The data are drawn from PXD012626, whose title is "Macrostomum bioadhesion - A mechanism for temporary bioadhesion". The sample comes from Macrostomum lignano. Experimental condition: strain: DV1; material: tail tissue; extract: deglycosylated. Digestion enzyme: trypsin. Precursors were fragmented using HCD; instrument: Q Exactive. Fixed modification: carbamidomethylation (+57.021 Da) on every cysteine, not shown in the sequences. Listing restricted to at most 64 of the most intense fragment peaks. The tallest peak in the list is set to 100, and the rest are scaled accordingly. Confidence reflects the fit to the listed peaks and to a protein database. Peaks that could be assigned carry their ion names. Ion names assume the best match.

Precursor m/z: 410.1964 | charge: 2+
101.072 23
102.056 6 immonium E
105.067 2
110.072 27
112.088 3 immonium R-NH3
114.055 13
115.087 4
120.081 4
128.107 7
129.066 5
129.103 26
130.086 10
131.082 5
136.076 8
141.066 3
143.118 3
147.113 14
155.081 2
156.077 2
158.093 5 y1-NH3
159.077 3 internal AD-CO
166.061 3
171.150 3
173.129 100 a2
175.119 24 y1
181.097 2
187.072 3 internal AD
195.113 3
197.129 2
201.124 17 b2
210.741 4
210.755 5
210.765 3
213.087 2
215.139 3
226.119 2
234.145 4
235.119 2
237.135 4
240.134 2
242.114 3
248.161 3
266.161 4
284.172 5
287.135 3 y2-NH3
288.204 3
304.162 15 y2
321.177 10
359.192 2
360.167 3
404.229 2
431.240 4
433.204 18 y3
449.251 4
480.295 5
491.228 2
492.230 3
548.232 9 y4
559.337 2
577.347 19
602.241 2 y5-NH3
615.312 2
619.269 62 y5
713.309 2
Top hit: SIADEER, very high
Modifications: none; Chemical formula: C32H54N10O15; Calculated monoisotopic mass: 818.3770 Da; Precursor mass error: +1.5 ppm; Explained intensity: 49%; Bonds covered: 5 of 6; Measured neutral mass: 818.378 Da; Residues the ladder does not order: S1-I2